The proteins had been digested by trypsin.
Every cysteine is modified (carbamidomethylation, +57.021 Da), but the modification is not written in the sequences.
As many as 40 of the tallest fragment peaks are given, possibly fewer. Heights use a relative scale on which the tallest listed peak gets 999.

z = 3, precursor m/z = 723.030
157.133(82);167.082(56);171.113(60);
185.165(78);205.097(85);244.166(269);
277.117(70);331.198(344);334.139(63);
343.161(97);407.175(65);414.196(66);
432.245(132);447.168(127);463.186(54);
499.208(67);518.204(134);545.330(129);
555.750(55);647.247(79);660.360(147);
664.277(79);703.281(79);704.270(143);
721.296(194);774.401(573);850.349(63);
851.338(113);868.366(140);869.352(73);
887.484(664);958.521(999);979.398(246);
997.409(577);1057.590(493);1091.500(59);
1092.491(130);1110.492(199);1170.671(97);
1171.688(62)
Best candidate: QMFGAEGFEIVAINDLTSPK
Confidence: 99%
PTMs: none; Elemental formula: C97H151N23O31S; Share of listed intensity explained: 93%; Backbone bonds with an ion: 14 of 19; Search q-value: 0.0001; Observed mass: 2166.068 Da; Stretches of unproven order: Q1-F3, G4-E6, P19-K20
Interpreted peaks: 171.113 is int VA, 205.097 is int FG, 244.166 is y(2), 277.117 is int FE, 331.198 is y(3), 334.139 is int EGF, 343.161 is int IND, 407.175 is b(3), 414.196 is int AIND, 432.245 is y(4), 447.168 is b(4)-17, 463.186 is int EGFE, 518.204 is b(5)-17, 545.330 is y(5), 647.247 is b(6)-17, 660.360 is y(6), 664.277 is b(6), 703.281 is b(7)-18, 704.270 is b(7)-17, 721.296 is b(7), 774.401 is y(7), 850.349 is b(8)-18, 851.338 is b(8)-17, 868.366 is b(8), 887.484 is y(8), 958.521 is y(9), 979.398 is b(9)-18, 997.409 is b(9), 1057.590 is y(10), 1092.491 is b(10)-18, 1110.492 is b(10), 1170.671 is y(11)